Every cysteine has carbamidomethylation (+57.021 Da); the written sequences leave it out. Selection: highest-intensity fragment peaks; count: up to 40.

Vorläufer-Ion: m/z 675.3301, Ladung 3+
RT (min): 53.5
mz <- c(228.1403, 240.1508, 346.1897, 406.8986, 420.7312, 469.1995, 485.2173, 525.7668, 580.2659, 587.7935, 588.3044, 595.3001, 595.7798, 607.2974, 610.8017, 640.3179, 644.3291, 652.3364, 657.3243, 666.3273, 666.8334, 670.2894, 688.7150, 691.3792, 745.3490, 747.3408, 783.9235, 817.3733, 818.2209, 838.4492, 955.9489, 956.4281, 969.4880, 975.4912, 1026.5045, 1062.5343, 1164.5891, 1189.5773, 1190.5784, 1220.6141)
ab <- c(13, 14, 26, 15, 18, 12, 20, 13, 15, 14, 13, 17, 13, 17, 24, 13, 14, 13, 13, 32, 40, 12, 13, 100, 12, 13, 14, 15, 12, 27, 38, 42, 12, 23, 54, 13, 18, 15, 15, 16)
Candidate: INYETDVYGMFPDFGKK, probability 90%
Molecular formula: C94H134N20O28S | Precursor mass error: +14.2 ppm | Matched intensity: 40% | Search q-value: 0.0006 | Protein: Crotonobetainyl-CoA reductase (NEF87_000713, A0ABY6HLN8) | Position in protein: 66-82 | Taxon: Candidatus Lokiarchaeum | Observed mass: 2022.968 Da | Residues whose order the peaks leave open: N2-Y3, E4-V7, P12-D13, F14-K17
Annotation:
240.1508 y4(2+)
346.1897 y6(2+)
595.3001 y10(2+)
691.3792 y6
817.3733 y14(2+)
838.4492 y7
955.9489 y16(2+)
969.4880 y8
1026.5045 y9
1189.5773 y10
1190.5784 y10+i

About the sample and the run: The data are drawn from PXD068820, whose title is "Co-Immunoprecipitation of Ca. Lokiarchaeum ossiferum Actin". The specimen is from Candidatus Lokiarchaeum ossiferum. Cleaved with trypsin. Instrument | timsTOF HT.